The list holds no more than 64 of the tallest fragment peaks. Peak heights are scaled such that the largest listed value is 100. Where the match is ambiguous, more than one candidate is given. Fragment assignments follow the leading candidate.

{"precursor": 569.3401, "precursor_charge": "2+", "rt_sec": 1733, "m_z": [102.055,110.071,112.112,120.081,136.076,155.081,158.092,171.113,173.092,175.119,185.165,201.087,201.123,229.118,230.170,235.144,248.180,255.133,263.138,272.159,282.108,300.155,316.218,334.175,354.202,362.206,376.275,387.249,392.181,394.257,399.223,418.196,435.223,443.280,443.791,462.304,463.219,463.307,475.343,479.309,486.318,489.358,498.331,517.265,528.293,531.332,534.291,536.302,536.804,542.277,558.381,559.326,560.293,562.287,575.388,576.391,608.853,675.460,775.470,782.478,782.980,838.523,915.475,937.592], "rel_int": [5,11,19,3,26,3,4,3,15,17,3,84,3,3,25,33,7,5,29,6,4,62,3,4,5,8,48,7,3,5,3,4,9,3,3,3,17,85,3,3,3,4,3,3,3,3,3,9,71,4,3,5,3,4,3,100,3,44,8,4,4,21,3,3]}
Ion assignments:
| m/z | ion |
|---|---|
| 376.275 | y1 |
| 463.307 | y2 |
| 576.391 | y3 |
| 675.460 | y4 |
| 838.523 | y5 |
| 937.592 | y6 |
| 201.087 | b2 |
| 300.155 | b3 |
| 463.219 | b4 |
| 562.287 | b5 |
| 558.381 | y3-H2O |
| 173.092 | a2 |
| 272.159 | a3 |
| 435.223 | a4 |
| 534.291 | a5 |
| 201.123 | internal LS |
| 229.118 | internal EV |
| 235.144 | internal VY-CO |
| 263.138 | internal VY |
| 362.206 | internal VYV |
| 392.181 | internal EVY |
| 102.055 | imm(E) |
| 136.076 | imm(Y) |
| 230.170 | tag ion |
Call: AEVYVLSK(+229.16), probability 0.99
PTMs: a TMT 6/10/11-plex tag on K8
Molecular formula: C50[13C]4H89N10[15N]O15
Share of listed intensity explained: 71%

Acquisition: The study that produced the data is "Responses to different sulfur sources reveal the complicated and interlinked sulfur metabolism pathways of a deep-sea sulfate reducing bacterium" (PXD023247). The sample was sourced from Oceanidesulfovibrio marinus. Proteolysis: trypsin. Instrument = Q Exactive Plus; fragmentation = HCD.